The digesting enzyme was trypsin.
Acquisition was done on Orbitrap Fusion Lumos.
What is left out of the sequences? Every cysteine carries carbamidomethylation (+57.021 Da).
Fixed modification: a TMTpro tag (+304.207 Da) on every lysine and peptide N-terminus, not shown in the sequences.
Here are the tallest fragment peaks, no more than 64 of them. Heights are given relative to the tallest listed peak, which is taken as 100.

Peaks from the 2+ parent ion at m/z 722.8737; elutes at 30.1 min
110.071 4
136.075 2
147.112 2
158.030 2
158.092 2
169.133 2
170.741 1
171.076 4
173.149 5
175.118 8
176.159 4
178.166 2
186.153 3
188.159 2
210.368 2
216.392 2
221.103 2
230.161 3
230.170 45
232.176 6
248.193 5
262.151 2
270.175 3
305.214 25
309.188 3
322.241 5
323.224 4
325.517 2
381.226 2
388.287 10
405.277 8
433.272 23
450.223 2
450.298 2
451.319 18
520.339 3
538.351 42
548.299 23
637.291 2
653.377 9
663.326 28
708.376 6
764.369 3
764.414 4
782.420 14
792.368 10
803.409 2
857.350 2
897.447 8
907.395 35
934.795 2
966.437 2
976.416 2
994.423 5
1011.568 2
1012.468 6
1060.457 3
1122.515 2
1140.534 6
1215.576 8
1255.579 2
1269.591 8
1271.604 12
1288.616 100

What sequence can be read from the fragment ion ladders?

Since the precursor at m/z 722.8737 has charge 2+, its neutral mass is 1443.733 Da.

The y series goes from the C-terminus, and its starting value is water plus a proton (19.018):
y1 451.319: +432.301 = K(+304.21)
y2 538.351: +87.032 = S
y3 653.377: +115.026 = D
y4 782.420: +129.043 = E
y5 897.447: +115.027 = D
y6 1012.468: +115.021 = D
What remains between the final y ion and the whole peptide (MH+)? 432.27 = Q with the terminal +304.21

b series read N-terminus first; origin at a proton (1.007):
b1 433.272: +432.265 = Q with the terminal +304.21
b2 548.299: +115.027 = D
b3 663.326: +115.027 = D
b4 792.368: +129.042 = E
b5 907.395: +115.027 = D
b6 994.423: +87.028 = S
What remains between the final b ion and the whole peptide (MH+, less water)? 432.31 = K(+304.21)

The peptide QDDEDSK is the match, with a theoretical mass of 1443.734 Da.

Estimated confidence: 0.99
Fragment assignments: 538.351 -> y2 | 907.395 -> b5 | 663.326 -> b3 | 305.214 -> whole tag | 433.272 -> b1 | 548.299 -> b2 | 451.319 -> y1 | 782.420 -> y4 | 792.368 -> b4 | 653.377 -> y3 | 405.277 -> a1 | 897.447 -> y5 | 1012.468 -> y6 | 994.423 -> b6 | 764.414 -> y4-H2O | 764.369 -> a4 | 520.339 -> y2-H2O | 966.437 -> a6 | 976.416 -> b6-H2O